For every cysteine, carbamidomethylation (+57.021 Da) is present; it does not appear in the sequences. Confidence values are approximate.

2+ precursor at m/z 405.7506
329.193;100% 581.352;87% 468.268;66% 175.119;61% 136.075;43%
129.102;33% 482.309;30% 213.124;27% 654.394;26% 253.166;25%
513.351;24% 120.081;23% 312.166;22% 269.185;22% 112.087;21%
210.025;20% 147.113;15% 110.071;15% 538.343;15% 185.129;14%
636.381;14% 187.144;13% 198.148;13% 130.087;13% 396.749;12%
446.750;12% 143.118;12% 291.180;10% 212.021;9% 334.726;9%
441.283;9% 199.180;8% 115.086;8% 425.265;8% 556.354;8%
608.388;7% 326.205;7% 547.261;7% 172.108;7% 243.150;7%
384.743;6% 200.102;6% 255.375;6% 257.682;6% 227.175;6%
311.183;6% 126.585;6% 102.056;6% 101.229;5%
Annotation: 175.12 is y1 +R; 329.19 is y3 +PG; 243.15 is y4 2+ +R; 213.12 is b2 +[Formyl]-AL; 326.21 is b3 +L; 482.31 is b4 +R; 636.38 is b6 +PG; 311.18 is y3-H2O; 312.17 is y3-NH3; 468.27 is y4-NH3; 581.35 is y5-NH3; 291.18 is y5-NH3 2+; 185.13 is a2; 608.39 is a6; 396.75 is p-H2O 2+; 199.18 is LL-CO internal; 227.18 is LL internal; 112.09 is immonium R-NH3
Matches:
1. [Formyl]-ALLRPGR (85%)
2. anything else (15%)
PTMs: formylation on the N-terminus; Calculated mass: 809.4872 Da; Precursor error: -0.6 ppm; Cleavages seen: 4 of 6; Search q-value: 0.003; Measured neutral mass: 809.487 Da; Residues whose order the peaks leave open: A1-L2, P5-G6

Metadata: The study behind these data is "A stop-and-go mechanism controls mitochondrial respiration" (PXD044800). Organism: Saccharomyces cerevisiae. Sample conditions: material: mitochondria. Digestion enzyme: trypsin. Spectrometer: Orbitrap Exploris 480.